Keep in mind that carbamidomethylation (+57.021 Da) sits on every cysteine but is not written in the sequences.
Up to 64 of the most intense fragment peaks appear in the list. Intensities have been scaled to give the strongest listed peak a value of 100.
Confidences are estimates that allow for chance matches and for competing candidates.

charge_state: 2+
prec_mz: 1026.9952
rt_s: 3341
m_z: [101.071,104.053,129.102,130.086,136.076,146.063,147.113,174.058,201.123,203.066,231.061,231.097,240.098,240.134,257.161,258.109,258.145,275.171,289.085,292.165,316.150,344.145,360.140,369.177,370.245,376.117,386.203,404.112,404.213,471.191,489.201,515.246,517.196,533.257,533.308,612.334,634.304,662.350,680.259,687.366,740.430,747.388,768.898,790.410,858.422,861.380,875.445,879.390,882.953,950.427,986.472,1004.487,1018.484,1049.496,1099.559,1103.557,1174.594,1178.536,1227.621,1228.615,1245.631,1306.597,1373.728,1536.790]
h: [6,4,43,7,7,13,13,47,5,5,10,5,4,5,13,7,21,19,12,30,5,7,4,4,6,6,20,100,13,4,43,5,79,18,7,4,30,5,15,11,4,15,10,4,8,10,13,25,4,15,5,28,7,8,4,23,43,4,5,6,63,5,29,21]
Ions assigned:
mz,ion
101.071,imm(Q)
104.053,imm(M)
129.102,y1-H2O
130.086,y1-NH3
136.076,imm(Y)
146.063,a1
147.113,y1
174.058,b1
203.066,internal DD-CO
231.061,internal DD
231.097,internal TE
240.098,internal EQ-H2O
257.161,y2-H2O
258.109,internal EQ
258.145,y2-NH3
275.171,y2
289.085,b2
292.165,internal YK
344.145,internal DDI
360.140,internal TEE
370.245,internal KAAV
376.117,a3
386.203,y3-H2O
404.112,b3
404.213,y3
489.201,a4
515.246,y4-H2O
517.196,b4
533.257,y4
634.304,y5
680.259,b5
687.366,y12^2
747.388,y6
768.898,y13^2
858.422,y7-NH3
861.380,b7-H2O
875.445,y7
879.390,b7
882.953,y15^2
950.427,b8
986.472,y8-H2O
1004.487,y8
1018.484,p-NH3^2
1049.496,b9
1103.557,y9
1174.594,y10
1178.536,b10
1227.621,y11-H2O
1228.615,y11-NH3
1245.631,y11
1306.597,b11
1373.728,y12
1536.790,y13
Assignment: (ac)-MDDIYKAAVEQLTEEQK
Chance of being right: 99%
Modifications: acetylation on the N-terminus | Chemical formula: C88H141N21O33S | Monoisotopic mass: 2051.9721 Da | Matched intensity: 95% | Bonds covered: 16 of 16 | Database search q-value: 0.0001 | Protein: Troponin C, slow skeletal and cardiac muscles (TNNC1, P63316) | Location: 1-17 | Protein's organism: Homo sapiens | Measured neutral mass: 2051.976 Da | Order taken from the database: none

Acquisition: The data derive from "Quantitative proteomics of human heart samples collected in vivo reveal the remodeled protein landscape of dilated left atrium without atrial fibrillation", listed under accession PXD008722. Sample organism: Homo sapiens. Sample details: material: right atrium biopsy; clinical group: mitral valve regurgitation; fraction: 6. The protease here was trypsin. Spectra from Q Exactive, fragmentation method HCD.